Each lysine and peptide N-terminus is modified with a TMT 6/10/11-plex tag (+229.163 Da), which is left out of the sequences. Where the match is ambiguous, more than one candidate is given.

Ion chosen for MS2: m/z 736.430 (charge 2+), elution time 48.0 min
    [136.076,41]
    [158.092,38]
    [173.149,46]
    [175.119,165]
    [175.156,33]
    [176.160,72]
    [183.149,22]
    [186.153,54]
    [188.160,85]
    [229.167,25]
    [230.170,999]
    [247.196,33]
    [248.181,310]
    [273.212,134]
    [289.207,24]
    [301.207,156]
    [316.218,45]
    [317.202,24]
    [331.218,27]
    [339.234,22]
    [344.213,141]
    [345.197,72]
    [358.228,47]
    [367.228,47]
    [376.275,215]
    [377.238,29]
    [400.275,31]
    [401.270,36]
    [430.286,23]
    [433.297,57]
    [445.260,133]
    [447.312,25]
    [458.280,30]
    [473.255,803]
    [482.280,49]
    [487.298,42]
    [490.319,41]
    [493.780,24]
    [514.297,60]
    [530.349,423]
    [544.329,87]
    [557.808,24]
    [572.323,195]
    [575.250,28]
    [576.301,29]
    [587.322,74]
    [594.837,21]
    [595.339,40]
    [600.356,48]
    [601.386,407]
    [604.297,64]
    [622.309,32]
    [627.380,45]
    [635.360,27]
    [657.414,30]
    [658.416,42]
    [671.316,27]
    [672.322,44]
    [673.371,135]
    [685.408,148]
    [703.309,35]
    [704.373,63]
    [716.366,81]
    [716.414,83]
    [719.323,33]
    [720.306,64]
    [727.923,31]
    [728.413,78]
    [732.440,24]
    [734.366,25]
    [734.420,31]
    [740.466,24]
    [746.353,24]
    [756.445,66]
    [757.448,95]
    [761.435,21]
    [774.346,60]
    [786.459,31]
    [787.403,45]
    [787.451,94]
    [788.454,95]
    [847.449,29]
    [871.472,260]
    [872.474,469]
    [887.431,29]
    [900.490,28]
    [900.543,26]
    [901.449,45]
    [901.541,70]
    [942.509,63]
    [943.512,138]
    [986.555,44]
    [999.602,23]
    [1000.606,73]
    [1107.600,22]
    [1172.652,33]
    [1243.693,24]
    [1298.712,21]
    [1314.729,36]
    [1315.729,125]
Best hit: AGDVLADAPGK
Estimated confidence: near certain
PTMs: only the fixed ones; Chemical formula: C59[13C]8H112N14[15N]2O20; Monoisotopic mass: 1470.8448 Da; Matched intensity: 51%; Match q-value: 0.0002; Measured neutral mass: 1470.845 Da; Order taken from the database: none
Ions assigned:
  230.17 whole tag
  473.26 b3
  530.35 y3
  601.39 y4
  871.47 b7
  376.28 y1
  572.32 b4
  301.21 b1
  685.41 b5
  273.21 a1
  445.26 a3
  788.45 y6+i
  787.45 y6
  544.33 a4
  716.41 y5
  756.45 b6
  942.51 b8
  433.30 y2
  358.23 b2
  727.92 precursor-17^2
  657.41 a5
  900.54 y7
  999.60 y8

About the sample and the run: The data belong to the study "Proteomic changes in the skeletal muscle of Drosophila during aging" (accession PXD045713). The biological material was derived from Drosophila melanogaster. Sample details: run type: fraction series; strain: w1118; material: thorax (skeletal muscle), male; mixed conditions: age 1 week and 8 weeks; fraction: 11. Digest: trypsin. Spectra were recorded on Orbitrap Fusion using HCD fragmentation.